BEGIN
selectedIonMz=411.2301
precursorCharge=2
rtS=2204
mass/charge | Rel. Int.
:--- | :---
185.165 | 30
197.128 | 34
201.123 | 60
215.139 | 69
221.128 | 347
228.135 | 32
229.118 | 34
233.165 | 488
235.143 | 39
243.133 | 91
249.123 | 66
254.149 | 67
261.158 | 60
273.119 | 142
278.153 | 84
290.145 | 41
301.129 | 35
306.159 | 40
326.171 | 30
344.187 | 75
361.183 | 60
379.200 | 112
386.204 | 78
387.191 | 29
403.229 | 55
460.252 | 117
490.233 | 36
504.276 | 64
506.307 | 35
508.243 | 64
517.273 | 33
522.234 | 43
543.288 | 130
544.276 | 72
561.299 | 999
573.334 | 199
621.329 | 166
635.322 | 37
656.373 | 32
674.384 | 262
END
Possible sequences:
1. FLGTLDR, probability 0.99
Mods: none | Theoretical neutral mass: 820.4443 Da | Intensity explained: 58% | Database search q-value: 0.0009 | Organism: Leishmania mexicana | Precursor neutral mass: 820.446 Da
Annotated peaks: 197.128 int TL-H2O; 201.123 int LD-CO; 215.139 int TL; 229.118 int LD; 233.165 a2+; 261.158 b2+; 273.119 y2-NH3+; 290.145 y2+; 386.204 y3-NH3+; 403.229 y3+; 504.276 y4+; 543.288 y5-H2O+; 544.276 y5-NH3+; 561.299 y5+; 656.373 y6-H2O+; 674.384 y6+

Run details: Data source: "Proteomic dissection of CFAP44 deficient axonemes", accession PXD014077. The sample was sourced from Leishmania mexicana MHOM/GT/2001/U1103. Experimental condition: strain: MHOM/GT/2001/U1103 Cas9 T7; material: flagellar skeletons (axonemes) of promastigotes; genotype: parental (Cas9 T7); extract: detergent- and salt-insoluble flagellar skeleton fraction. Digestion was done with trypsin. Instrument: Q Exactive, HCD.